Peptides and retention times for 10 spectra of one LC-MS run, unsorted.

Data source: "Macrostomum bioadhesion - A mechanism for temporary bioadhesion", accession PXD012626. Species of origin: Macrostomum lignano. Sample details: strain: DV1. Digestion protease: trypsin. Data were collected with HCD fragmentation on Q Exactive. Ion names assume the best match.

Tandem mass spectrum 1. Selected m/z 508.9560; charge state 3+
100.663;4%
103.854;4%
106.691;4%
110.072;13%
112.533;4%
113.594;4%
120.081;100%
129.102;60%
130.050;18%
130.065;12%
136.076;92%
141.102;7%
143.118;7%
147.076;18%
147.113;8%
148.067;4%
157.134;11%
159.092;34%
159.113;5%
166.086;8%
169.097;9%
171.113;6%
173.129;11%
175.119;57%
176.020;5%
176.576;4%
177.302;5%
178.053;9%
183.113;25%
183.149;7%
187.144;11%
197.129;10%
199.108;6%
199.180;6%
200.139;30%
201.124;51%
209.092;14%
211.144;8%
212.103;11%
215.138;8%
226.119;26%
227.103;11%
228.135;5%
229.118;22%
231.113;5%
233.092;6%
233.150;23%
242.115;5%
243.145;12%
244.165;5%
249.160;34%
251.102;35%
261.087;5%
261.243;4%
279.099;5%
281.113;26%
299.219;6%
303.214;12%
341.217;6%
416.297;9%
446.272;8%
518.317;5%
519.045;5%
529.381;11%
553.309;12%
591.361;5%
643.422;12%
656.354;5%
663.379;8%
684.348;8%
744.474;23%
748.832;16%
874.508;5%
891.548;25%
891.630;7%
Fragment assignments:
175.12: y1
303.21: y2
416.30: y3
529.38: y4
643.42: y5
744.47: y6
891.55: y7
446.27: y7²⁺
229.12: b2
200.14: y3-NH3²⁺
874.51: y7-NH3
201.12: a2
228.14: NL internal
243.15: NK internal
251.10: DY-CO internal
279.10: DY internal
341.22: NLI internal
120.08: immonium F
136.08: immonium Y
Putative peptide: LDYNKFTNLIKR [0.99]
RT (min): 37.3

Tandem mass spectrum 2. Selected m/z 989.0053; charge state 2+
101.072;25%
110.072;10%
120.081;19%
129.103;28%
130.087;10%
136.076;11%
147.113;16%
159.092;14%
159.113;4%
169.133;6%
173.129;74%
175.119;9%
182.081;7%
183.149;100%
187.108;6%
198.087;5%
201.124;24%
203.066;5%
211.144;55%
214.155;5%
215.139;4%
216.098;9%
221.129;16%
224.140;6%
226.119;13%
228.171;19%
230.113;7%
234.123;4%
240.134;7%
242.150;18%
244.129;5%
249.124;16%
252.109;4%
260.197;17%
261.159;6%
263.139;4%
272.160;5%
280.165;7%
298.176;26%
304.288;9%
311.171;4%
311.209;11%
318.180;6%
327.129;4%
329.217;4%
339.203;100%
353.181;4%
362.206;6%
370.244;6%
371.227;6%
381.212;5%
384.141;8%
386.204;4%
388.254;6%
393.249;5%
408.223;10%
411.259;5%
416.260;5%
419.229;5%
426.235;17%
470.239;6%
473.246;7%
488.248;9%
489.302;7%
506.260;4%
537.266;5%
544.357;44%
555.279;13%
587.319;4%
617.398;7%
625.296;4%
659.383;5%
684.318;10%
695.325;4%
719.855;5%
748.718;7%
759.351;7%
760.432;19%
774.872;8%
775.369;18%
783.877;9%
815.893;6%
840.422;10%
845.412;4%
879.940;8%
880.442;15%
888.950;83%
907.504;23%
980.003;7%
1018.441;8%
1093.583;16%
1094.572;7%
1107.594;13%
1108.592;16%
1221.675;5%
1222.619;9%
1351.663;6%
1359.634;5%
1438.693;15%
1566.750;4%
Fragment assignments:
147.11: y1
260.20: y2
388.25: y3
544.36: y4
659.38: y5
760.43: y6
907.50: y7
1093.58: y8
1222.62: y9
1351.66: y10
1438.69: y11
719.86: y11²⁺
1566.75: y12
783.88: y12²⁺
840.42: y13²⁺
888.95: y14²⁺
201.12: b2
298.18: b3
411.26: b4
129.10: y1-H2O
130.09: y1-NH3
370.24: y3-H2O
371.23: y3-NH3
774.87: y12-H2O²⁺
775.37: y12-NH3²⁺
879.94: y14-H2O²⁺
880.44: y14-NH3²⁺
280.17: b3-H2O
393.25: b4-H2O
173.13: a2
980.00: prec-H2O²⁺
183.15: LP-CO internal
198.09: QS-H2O internal
211.14: LP internal
214.16: LQ-CO internal
216.10: QS internal
221.13: FT-CO internal
242.15: LQ internal
249.12: FT internal
339.20: PLQ internal
426.24: PLQS internal
555.28: PLQSE internal
684.32: PLQSEE internal
101.07: immonium Q
120.08: immonium F
159.09: immonium W
Putative peptide: SLPLQSEEWFTDRQLK [0.99]
RT (min): 44.7

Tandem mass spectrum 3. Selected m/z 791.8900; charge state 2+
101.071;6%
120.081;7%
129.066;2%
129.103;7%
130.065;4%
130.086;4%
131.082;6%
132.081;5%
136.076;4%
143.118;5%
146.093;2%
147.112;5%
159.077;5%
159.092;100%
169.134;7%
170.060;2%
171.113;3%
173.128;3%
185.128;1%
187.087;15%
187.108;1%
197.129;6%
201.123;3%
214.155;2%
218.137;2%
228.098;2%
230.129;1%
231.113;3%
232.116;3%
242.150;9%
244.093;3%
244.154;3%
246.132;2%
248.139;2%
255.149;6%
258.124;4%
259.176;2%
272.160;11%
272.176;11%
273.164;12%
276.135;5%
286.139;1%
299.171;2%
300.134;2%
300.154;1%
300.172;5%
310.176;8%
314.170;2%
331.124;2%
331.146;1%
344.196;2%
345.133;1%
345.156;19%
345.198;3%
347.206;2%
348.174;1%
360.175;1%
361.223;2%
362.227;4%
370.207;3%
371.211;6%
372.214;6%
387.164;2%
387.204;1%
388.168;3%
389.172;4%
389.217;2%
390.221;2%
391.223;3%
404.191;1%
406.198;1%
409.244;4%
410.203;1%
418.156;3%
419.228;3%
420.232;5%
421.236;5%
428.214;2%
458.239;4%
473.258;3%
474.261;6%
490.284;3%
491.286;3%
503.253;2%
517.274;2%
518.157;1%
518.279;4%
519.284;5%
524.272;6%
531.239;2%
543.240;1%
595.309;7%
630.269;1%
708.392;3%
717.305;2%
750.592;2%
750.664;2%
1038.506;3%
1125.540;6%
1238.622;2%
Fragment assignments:
147.11: y1
310.18: y2
409.24: y3
524.27: y4
595.31: y5
708.39: y6
1038.51: y9
1125.54: y10
1238.62: y11
159.08: b2
345.16: b3
458.24: b4
129.10: y1-H2O
130.09: y1-NH3
131.08: a2
286.14: ADV internal
300.15: LAD internal
331.12: SDQ internal
371.21: AWL internal
387.20: WLS internal
418.16: SSDQ internal
428.21: DQLA internal
101.07: immonium Q
136.08: immonium Y
159.09: immonium W
Putative peptide: SAWLSSDQLADVYK [0.99]
RT (min): 44.7

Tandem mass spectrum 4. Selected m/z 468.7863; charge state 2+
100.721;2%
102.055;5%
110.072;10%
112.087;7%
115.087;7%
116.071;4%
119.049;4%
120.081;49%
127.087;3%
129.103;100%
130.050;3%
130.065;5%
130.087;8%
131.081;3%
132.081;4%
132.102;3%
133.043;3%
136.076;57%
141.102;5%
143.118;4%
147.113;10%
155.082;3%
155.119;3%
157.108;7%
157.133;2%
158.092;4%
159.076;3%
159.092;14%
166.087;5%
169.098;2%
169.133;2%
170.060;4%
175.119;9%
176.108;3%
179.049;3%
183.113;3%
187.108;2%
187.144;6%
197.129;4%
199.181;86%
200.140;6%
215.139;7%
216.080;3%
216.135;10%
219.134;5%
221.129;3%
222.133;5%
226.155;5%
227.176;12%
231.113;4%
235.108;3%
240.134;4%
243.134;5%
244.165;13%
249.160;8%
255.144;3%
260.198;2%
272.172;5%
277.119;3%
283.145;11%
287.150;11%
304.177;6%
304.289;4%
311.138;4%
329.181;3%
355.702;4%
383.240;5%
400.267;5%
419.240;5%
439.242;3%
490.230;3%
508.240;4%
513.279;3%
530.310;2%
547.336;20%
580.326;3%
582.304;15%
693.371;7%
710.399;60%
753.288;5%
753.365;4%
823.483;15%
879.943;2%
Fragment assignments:
147.11: y1
244.17: y2
400.27: y3
547.34: y4
710.40: y5
355.70: y5²⁺
823.48: y6
227.18: b2
129.10: y1-H2O
130.09: y1-NH3
226.16: y2-H2O
383.24: y3-NH3
530.31: y4-NH3
693.37: y5-NH3
199.18: a2
283.15: YF-CO internal
304.18: FR internal
311.14: YF internal
580.33: LYFR internal
112.09: immonium R-NH3
120.08: immonium F
136.08: immonium Y
Putative peptide: LLYFRPK [0.99]
RT (min): 29.5

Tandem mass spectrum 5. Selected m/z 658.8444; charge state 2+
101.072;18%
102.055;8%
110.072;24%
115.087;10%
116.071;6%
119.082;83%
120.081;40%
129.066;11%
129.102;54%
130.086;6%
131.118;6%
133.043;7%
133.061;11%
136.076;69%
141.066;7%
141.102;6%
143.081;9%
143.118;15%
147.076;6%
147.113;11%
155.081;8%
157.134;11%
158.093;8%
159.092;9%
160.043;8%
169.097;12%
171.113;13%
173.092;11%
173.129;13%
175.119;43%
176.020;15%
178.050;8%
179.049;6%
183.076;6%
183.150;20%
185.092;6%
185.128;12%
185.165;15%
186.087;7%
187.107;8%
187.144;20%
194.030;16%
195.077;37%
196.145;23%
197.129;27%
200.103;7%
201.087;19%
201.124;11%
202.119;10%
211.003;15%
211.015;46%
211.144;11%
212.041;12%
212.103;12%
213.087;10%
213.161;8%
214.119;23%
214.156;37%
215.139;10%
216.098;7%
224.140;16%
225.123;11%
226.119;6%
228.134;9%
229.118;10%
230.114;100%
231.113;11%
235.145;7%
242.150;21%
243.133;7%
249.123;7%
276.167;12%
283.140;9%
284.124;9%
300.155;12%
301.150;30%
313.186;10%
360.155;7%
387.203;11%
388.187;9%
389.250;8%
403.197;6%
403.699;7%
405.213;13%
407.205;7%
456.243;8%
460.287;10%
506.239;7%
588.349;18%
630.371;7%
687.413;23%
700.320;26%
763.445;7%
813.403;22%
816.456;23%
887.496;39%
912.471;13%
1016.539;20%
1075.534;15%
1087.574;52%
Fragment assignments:
175.12: y1
506.24: y4
700.32: y6
813.40: y7
407.21: y7²⁺
912.47: y8
1075.53: y9
242.15: b2
405.21: b3
158.09: y1-NH3
224.14: b2-H2O
225.12: b2-NH3
387.20: b3-H2O
388.19: b3-NH3
101.07: a1
214.16: a2
102.06: immonium E
110.07: immonium H
136.08: immonium Y
Putative peptide: QLYVLGHEAMR [0.99]
RT (min): 32.1

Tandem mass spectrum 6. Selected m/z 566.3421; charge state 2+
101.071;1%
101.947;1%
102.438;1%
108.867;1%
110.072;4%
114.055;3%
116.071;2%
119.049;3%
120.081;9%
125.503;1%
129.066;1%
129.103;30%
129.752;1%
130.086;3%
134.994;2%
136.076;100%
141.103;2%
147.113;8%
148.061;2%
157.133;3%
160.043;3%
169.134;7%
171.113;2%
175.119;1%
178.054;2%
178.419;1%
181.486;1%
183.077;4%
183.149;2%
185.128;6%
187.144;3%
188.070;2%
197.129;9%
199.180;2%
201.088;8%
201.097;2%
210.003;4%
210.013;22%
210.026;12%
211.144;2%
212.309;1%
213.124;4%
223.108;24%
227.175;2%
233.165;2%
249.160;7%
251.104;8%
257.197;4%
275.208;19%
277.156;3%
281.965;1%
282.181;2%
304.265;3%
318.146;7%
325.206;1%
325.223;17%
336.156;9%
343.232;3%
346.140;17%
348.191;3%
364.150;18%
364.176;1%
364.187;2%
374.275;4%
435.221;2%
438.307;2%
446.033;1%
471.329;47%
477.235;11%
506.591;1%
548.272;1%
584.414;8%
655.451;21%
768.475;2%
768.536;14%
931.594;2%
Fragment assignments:
147.11: y1
275.21: y2
374.28: y3
471.33: y4
584.41: y5
655.45: y6
768.54: y7
931.59: y8
114.06: b1
201.09: b2
364.15: b3
477.24: b4
548.27: b5
129.10: y1-H2O
130.09: y1-NH3
257.20: y2-H2O
183.08: b2-H2O
346.14: b3-H2O
336.16: a3
157.13: LA-CO internal
169.13: PV-CO internal
183.15: IP-CO internal
185.13: LA internal
197.13: PV internal
211.14: IP internal
223.11: SY-CO internal
249.16: YL-CO internal
251.10: SY internal
277.16: YL internal
282.18: AIP internal
325.22: PVK internal
348.19: YLA internal
364.19: SYL internal
435.22: SYLA internal
438.31: IPVK internal
136.08: immonium Y
Putative peptide: [Acetyl]-ASYLAIPVKK [0.99]
RT (min): 39.2

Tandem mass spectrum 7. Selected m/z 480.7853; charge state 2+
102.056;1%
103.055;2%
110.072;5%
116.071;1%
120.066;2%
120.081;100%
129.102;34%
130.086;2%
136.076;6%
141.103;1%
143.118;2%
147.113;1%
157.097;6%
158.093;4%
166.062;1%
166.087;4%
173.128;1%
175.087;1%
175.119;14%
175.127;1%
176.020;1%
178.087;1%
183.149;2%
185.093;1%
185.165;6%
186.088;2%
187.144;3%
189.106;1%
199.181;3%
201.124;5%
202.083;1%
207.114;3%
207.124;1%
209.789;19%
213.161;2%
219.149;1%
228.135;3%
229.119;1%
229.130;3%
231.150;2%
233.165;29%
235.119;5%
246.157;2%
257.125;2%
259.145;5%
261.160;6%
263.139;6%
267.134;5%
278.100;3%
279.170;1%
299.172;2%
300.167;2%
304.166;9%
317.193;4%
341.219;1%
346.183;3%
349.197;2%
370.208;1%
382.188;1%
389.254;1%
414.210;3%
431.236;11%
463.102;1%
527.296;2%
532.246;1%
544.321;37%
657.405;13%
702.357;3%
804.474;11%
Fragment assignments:
175.12: y1
246.16: y2
317.19: y3
431.24: y4
544.32: y5
657.41: y6
804.47: y7
157.10: b2
304.17: b3
158.09: y1-NH3
229.13: y2-NH3
300.17: y3-NH3
414.21: y4-NH3
527.30: y5-NH3
129.10: a2
186.09: NA internal
228.14: IN internal
233.17: FI-CO internal
257.13: NAA internal
261.16: FI internal
299.17: INA internal
341.22: IIN internal
370.21: INAA internal
120.08: immonium F
Putative peptide: GVFIINAAR [0.99]
RT (min): 36.3

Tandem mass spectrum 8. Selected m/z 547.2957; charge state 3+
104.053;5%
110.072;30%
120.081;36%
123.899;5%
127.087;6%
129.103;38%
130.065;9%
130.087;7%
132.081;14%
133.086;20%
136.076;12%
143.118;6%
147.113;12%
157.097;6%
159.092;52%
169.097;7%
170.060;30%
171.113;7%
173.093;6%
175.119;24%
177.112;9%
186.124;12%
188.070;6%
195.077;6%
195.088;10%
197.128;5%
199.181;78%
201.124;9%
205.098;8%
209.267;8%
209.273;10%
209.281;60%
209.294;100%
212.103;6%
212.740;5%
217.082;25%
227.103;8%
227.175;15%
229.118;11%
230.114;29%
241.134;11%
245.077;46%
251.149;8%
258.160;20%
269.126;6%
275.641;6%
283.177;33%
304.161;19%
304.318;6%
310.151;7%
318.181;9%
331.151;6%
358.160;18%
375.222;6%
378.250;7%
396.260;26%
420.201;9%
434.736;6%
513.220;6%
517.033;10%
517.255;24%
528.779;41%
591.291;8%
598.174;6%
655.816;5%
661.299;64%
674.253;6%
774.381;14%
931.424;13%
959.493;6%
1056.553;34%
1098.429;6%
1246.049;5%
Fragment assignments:
175.12: y1
304.16: y2
661.30: y5
331.15: y5²⁺
774.38: y6
959.49: y8
1056.55: y9
528.78: y9²⁺
227.18: b2
199.18: a2
283.18: PGK internal
358.16: IDE internal
396.26: LPGK internal
104.05: immonium M
Putative peptide: LIDELPGKLPMEER [0.99]
RT (min): 39.0

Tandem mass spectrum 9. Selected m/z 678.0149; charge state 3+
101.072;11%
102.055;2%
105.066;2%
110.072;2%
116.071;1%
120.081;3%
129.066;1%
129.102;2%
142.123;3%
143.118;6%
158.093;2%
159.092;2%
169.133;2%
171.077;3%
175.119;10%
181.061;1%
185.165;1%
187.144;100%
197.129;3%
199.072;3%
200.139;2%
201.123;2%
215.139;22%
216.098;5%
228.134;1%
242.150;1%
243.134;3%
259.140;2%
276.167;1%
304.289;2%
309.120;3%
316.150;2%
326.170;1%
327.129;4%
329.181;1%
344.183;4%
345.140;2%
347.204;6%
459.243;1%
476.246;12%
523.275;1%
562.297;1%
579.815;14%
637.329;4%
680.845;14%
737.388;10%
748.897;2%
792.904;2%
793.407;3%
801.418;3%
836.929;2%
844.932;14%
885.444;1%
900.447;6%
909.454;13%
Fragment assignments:
175.12: y1
276.17: y2
347.20: y3
476.25: y4
459.24: y8²⁺
523.28: y9²⁺
579.82: y10²⁺
637.33: y11²⁺
680.85: y12²⁺
737.39: y13²⁺
801.42: y14²⁺
844.93: y15²⁺
909.45: y16²⁺
215.14: b2
344.18: b3
158.09: y1-NH3
259.14: y2-NH3
900.45: y8-NH3
792.90: y14-NH3²⁺
197.13: b2-H2O
326.17: b3-H2O
187.14: a2
201.12: LS internal
216.10: SQ internal
242.15: QL internal
243.13: LE internal
316.15: LSD internal
327.13: ESQ-H2O internal
329.18: SQL internal
345.14: ESQ internal
101.07: immonium Q
102.06: immonium E
793.41: y14-NH3²⁺ isotope
Putative peptide: TLESQLSDLQGRLDEATR [0.99]
RT (min): 47.9

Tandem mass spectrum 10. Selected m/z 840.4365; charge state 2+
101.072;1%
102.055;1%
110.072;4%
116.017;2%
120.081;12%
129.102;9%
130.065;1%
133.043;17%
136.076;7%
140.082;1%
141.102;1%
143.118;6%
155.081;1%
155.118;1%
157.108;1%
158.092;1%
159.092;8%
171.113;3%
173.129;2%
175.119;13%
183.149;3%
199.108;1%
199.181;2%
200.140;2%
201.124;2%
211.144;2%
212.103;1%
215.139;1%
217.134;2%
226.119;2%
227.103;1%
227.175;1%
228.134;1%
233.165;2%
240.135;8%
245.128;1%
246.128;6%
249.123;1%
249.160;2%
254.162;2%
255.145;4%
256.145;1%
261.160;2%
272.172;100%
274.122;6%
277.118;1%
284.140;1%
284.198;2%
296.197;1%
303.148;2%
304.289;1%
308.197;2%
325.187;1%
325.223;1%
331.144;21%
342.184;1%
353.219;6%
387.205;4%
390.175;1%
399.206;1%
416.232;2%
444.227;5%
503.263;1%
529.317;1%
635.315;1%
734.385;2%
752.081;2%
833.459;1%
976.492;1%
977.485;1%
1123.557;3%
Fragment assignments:
175.12: y1
272.17: y2
635.32: y5
734.39: y6
976.49: y8
1123.56: y9
171.11: b2
331.14: b3
444.23: b4
157.11: y1-H2O
158.09: y1-NH3
254.16: y2-H2O
255.15: y2-NH3
143.12: a2
303.15: a3
416.23: a4
173.13: VT-CO internal
199.18: LI-CO internal
200.14: QV-CO internal
201.12: VT internal
227.18: LI internal
228.13: QV internal
233.17: IF-CO internal
246.13: LC[Carbamidomethyl]-CO internal
249.12: TF internal
261.16: IF internal
274.12: LC[Carbamidomethyl] internal
387.21: LC[Carbamidomethyl]L internal
390.18: FNQ internal
503.26: IFNQ internal
101.07: immonium Q
120.08: immonium F
133.04: immonium C(cam)
Putative peptide: GLC[Carbamidomethyl]LIFNQVTFDPR [0.90]
RT (min): 55.1